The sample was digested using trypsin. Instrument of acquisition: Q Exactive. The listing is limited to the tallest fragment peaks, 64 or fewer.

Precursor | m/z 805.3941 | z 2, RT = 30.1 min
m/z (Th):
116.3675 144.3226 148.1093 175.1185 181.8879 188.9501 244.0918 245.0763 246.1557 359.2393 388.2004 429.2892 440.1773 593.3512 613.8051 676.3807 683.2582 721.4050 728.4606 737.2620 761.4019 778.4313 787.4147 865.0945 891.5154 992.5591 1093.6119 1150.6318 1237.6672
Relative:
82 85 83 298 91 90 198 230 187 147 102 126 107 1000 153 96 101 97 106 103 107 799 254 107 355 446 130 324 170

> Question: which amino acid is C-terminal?
Arginine, symbol R.

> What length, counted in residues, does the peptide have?
It has 16 residues.

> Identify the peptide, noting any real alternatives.
AGDESGTTLGQPHLAR (0.90)

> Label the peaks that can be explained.
593.3512 y5 | 778.4313 y7 | 992.5591 y9 | 891.5154 y8 | 1150.6318 y11 | 175.1185 y1 | 245.0763 int(DE) | 244.0918 b3 | 246.1557 y2 | 1237.6672 y12 | 359.2393 y3 | 1093.6119 y10 | 761.4019 y7-NH3 | 721.4050 y6

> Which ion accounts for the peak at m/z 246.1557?
The ion at m/z 246.1557 is y2, corresponding to the last 2 residues (AR), charge 1+.